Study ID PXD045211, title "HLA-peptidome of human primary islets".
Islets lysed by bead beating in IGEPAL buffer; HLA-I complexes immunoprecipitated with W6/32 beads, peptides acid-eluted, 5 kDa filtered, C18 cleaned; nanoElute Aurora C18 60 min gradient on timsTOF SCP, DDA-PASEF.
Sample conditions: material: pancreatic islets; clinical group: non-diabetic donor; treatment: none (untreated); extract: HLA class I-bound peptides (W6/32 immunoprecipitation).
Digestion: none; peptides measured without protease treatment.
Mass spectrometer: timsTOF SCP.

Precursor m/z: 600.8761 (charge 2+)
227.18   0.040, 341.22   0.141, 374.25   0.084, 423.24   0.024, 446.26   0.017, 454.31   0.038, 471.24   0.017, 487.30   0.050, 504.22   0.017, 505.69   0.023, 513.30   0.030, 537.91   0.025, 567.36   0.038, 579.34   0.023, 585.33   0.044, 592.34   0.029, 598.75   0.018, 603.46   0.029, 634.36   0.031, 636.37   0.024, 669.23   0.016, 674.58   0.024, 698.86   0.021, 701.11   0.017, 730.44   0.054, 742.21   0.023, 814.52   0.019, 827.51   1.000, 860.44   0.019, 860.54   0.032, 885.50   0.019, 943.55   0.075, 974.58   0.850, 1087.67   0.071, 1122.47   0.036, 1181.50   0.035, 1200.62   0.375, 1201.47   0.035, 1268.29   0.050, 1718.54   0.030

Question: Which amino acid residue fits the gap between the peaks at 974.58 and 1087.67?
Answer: Gap 113.09: leucine or isoleucine (L/I), residue mass 113.08.

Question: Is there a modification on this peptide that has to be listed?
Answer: The answer is no.

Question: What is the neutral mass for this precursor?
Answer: Taking the proton mass 1.00728 off the m/z and then multiplying by 2 gives 1199.738 Da.

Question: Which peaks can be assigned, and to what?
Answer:
  227.18 b2
  341.22 y3
  374.25 b3
  454.31 y4
  487.30 internal PYIL
  634.36 b5
  730.44 y6
  827.51 y7
  860.54 b7
  974.58 y8
  1087.67 y9

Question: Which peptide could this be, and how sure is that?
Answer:
* LLFPYILPPK, probability 99%

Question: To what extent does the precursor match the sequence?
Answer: The mass error is +4.9 ppm, as the calculated m/z is 600.8732.

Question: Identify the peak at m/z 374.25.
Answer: That's b3 at m/z 374.25, in other words the first 3 residues (LLF), charge 1+.

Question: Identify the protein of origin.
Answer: Sorting nexin-14 (SNX14, Q9Y5W7), residues 250 to 259.

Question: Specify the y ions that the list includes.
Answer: y3, y4, y6, y7, y8 and y9.